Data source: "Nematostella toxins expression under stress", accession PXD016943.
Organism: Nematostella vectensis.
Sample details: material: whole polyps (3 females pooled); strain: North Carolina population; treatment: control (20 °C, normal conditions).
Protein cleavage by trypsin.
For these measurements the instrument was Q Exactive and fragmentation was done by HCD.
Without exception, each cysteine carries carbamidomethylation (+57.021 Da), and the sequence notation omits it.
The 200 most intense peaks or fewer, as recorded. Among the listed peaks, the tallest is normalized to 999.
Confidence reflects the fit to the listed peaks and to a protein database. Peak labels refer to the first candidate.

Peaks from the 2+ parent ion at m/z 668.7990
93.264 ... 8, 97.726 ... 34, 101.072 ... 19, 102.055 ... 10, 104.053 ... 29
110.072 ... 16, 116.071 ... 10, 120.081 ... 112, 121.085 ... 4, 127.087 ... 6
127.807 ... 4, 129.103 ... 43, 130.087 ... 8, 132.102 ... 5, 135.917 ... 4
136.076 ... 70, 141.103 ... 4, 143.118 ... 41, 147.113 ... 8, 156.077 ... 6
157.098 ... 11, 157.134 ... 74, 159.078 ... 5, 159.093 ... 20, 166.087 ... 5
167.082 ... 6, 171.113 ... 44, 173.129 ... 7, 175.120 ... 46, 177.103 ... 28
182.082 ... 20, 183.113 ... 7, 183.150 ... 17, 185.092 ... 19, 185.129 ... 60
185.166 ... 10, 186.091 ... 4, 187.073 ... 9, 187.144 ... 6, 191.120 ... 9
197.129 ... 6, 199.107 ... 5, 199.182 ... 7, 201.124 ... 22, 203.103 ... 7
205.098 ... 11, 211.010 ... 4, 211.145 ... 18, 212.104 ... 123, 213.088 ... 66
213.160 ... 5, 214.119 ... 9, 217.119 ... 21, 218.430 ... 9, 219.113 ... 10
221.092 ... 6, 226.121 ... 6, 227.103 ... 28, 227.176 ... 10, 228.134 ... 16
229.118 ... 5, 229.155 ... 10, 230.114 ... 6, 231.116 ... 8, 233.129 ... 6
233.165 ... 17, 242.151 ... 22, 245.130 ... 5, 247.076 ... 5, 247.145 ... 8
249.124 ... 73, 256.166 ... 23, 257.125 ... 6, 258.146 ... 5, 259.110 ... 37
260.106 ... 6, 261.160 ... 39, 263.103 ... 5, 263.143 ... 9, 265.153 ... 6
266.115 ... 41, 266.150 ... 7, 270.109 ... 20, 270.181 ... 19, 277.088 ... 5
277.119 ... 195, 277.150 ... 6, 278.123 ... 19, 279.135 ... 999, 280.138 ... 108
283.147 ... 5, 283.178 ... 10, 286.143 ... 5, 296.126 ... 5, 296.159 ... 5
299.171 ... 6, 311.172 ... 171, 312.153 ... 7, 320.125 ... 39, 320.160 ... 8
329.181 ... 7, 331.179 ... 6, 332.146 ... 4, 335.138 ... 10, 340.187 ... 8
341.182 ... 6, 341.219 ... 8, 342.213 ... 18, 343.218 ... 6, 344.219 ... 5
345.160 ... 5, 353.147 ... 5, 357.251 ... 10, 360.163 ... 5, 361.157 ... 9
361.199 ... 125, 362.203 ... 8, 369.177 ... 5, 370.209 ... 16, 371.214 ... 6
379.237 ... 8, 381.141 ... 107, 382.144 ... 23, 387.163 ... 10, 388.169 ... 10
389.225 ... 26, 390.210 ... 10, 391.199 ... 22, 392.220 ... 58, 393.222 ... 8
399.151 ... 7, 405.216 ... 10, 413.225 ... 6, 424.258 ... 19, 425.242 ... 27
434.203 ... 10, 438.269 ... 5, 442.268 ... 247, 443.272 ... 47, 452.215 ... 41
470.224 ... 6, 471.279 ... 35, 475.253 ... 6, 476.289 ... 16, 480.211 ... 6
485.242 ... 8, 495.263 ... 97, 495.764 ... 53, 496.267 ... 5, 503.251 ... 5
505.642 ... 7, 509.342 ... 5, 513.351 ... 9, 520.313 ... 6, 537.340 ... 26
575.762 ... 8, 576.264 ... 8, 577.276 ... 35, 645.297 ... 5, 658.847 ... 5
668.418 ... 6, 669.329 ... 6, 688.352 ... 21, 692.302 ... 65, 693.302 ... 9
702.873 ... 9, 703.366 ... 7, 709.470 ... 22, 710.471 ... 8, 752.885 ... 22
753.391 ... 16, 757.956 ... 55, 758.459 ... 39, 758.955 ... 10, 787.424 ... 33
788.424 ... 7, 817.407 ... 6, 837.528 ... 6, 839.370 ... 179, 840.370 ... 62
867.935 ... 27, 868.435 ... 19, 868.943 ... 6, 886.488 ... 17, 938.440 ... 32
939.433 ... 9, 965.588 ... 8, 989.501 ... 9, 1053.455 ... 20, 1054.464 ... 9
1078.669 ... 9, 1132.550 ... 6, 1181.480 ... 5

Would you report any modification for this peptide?
Nope.

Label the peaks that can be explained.
175.120  y1 +R
361.199  y2 +W
577.276  y4 +TD
692.302  y5 +D
839.370  y6 +F
938.440  y7 +V
1053.455  y8 +D
575.762  y9 2+ +P
187.073  b2 +EG
399.151  b4 +PD
645.297  b6 +VF
266.115  b3-H2O
381.141  b4-H2O
480.211  b5-H2O
102.055  a1
159.078  a2
120.081  Imm-F
159.093  Imm-W
121.085  Imm-F iso1
362.203  y2 iso1
382.144  b4-H2O iso1
576.264  y9 2+ iso1
693.302  y5 iso1
840.370  y6 iso1
1054.464  y8 iso1

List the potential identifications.
- EGPDVFDTDWR	very strong

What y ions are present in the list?
y1, y2, y4, y5, y6, y7, y8 and y9.

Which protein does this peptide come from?
RRM domain-containing protein (NEMVEDRAFT_v1g238031, A7RG78), residues 195 to 205.

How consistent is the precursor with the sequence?
From the calculated m/z, 668.7938, an error of +7.7 ppm follows.